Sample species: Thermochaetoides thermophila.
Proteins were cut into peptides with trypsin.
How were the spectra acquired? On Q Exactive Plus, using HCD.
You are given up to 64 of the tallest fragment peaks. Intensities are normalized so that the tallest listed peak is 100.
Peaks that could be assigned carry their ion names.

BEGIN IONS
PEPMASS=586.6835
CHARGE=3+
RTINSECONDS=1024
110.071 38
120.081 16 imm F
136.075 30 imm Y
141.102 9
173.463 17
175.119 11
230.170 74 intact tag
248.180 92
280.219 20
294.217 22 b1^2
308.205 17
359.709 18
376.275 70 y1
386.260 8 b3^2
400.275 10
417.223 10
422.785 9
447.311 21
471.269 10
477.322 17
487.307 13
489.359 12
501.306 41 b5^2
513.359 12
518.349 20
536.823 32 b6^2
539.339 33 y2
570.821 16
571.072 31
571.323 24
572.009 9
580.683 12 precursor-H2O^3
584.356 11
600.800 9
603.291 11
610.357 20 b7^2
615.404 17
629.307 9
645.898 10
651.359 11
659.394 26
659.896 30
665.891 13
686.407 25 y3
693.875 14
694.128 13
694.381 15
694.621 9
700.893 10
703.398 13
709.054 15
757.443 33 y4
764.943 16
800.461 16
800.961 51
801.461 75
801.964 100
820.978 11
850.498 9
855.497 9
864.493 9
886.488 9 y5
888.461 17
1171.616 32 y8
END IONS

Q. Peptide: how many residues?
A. The peptide has 9 residues.

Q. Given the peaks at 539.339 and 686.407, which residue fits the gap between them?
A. A residue mass of 147.068, that of phenylalanine (F), matches the observed gap of 147.068.

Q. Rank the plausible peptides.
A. [TMT6plex]-K[TMT6plex]PSTEAFYK[TMT6plex]
ID confidence: very high, 99%
Competing matches: none